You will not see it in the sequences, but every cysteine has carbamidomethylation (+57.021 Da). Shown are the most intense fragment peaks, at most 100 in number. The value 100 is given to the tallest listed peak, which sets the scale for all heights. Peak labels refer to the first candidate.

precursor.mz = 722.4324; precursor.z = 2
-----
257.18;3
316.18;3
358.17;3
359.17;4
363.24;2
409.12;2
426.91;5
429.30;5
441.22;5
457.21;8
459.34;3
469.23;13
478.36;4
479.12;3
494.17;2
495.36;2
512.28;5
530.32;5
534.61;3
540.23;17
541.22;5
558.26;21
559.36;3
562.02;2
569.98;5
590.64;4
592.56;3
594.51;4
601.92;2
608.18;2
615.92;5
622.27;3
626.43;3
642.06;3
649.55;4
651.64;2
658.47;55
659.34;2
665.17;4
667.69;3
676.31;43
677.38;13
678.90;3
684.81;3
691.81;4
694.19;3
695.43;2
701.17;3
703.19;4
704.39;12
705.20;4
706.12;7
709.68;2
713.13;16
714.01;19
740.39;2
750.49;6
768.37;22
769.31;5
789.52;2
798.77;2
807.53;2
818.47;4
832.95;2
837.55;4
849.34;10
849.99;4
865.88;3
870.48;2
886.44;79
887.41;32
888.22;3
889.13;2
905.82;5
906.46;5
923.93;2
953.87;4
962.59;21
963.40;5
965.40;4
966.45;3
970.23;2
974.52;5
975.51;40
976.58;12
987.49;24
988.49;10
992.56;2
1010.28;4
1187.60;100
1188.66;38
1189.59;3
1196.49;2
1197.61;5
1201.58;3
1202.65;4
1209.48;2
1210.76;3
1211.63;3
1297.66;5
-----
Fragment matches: b2 at 257.18; a4 at 441.22; b4 at 469.23; y12++ at 658.47; precursor-H2O++ at 713.13; b7 at 750.49; y7-H2O at 789.52; y7 at 807.53; y9 at 975.51; y9 M+1 at 976.58; y11 at 1187.60; y11 M+1 at 1188.66; b11 at 1210.76; b11 M+1 at 1211.63
Rank 1: KKPDPAIYLLASK, probable, 95%
Modifications: none
Calculated monoisotopic mass: 1442.8497 Da
Bonds covered: 6 of 12
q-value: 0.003
Protein: Uncharacterized protein (KP509_26G047300, A0A8T2RKF7)
Protein's organism: Ceratopteris richardii
Measured neutral mass: 1442.850 Da
Stretches of unproven order: P3-D4, P5-A6, Y8-A11, S12-K13

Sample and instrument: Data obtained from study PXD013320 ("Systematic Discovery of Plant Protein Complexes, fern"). In terms of species, the sample is from Ceratopteris richardii. Peptides were produced with trypsin as the protease. Instrument of acquisition: Orbitrap Fusion. Fragments were measured at unit resolution, so match them within 0.5 m/z.